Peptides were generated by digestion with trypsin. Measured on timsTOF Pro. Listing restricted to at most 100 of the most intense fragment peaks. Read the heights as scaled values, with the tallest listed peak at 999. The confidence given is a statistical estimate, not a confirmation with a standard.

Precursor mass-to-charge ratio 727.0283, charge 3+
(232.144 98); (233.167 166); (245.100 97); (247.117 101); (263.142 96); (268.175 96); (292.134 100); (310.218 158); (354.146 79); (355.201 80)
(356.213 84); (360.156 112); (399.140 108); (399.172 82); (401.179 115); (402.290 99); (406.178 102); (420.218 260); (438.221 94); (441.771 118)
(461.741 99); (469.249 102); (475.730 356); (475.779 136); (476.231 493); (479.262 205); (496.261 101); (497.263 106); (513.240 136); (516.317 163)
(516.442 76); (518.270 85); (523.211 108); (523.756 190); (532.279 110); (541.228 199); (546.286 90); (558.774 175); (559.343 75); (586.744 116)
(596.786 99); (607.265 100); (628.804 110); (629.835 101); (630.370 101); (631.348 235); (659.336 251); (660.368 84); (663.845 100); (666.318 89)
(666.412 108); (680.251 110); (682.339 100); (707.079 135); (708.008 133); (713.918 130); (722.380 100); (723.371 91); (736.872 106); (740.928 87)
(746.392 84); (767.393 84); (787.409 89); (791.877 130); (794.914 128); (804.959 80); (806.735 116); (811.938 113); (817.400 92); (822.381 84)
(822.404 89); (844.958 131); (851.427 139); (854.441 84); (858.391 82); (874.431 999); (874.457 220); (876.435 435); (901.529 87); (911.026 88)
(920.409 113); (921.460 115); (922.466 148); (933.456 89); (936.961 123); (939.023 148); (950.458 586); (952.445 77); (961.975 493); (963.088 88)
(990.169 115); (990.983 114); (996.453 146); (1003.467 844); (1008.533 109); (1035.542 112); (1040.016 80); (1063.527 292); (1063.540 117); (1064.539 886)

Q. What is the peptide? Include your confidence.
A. NFHIFYQLIEGGEDDLLR
Estimated confidence: 99%

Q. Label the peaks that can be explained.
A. b3 399.172, b7 2+ 475.730, y4 516.317, b8-NH3 2+ 523.756, b8 2+ 532.279, y10 2+ 558.774, y5 631.348, b5 659.336, y7 817.400, b6 822.404, y8 874.431, a7 922.466, b7 950.458, y9 1003.467, a8 1035.542, b8 1063.540

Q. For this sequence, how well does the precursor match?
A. Expected m/z 727.0321; deviation -5.3 ppm.

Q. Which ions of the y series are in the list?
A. y4, y5, y7, y8, y9 and y10.

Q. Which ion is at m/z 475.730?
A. Identity of m/z 475.730: b7 2+ - the first 7 residues (NFHIFYQ), charge 2+.